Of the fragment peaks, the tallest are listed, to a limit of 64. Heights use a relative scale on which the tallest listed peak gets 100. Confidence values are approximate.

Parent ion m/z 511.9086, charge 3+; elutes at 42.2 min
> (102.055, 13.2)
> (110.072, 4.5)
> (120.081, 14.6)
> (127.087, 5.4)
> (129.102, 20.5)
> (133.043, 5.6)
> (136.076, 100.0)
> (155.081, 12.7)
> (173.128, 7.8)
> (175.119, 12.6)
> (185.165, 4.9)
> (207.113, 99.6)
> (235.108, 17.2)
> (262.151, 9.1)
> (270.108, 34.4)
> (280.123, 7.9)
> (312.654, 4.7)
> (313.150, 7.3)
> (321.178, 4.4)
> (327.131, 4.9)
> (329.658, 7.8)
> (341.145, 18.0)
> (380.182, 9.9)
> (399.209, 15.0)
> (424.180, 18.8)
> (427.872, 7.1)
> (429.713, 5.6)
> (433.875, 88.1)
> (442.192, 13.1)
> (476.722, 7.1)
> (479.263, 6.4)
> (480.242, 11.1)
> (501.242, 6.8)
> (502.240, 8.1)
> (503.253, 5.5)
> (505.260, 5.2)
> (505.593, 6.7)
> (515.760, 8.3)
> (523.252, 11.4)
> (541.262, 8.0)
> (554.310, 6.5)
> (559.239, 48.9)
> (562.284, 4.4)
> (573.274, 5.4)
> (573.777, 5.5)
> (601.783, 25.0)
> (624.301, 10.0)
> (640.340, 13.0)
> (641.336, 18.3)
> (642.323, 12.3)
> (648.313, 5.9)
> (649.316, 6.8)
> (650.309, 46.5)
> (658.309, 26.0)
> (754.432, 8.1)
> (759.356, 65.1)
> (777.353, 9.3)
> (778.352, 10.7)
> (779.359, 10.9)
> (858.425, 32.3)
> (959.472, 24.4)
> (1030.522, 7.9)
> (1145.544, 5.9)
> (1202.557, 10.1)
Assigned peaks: y1+ (175.119); y2+ (262.151); y3+ (399.209); y4+ (559.239); y4++ (280.123); y5+ (658.309); y5++ (329.658); y6+ (759.356); y6++ (380.182); y7+ (858.425); y7++ (429.713); y8+ (959.472); y8++ (480.242); y9++ (515.760); y10+ (1145.544); y10++ (573.274); y11+ (1202.557); y11++ (601.783); y12++ (650.309); y12+++ (433.875); b2+ (235.108); a2+ (207.113); PG-CO internal (127.087); PG internal (155.081); PGD internal (270.108); PGDA internal (341.145); PGDAT internal (442.192); PGDATV internal (541.262); immonium H (110.072); immonium C(cam) (133.043); immonium Y (136.076); y10++ isotope (573.777)
Possible sequences: {"AYPGDATVTVC[+57.0215]HSR": "99%"}
Modifications: carbamidomethylation on C11; Formula: C64H100N20O22S; Monoisotopic mass: 1532.7042 Da; Explained intensity: 73%; Bond coverage: 12 of 13; Order not shown by the fragments: A1-Y2
Probable second peptide in the scan: SREQFELSSYKR [z=3] - b4+ (501.242); y5+ (640.340); b5+ (648.313); b6+ (777.353)

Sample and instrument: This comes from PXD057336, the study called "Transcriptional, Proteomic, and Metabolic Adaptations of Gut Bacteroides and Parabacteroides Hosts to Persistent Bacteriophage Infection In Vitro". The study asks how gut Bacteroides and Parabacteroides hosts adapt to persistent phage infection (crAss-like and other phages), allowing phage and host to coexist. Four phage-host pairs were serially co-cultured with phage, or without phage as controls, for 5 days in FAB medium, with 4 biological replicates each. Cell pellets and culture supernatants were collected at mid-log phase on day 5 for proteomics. The proteins were cleaved with trypsin. Fragmentation: HCD; instrument: Orbitrap Exploris 480.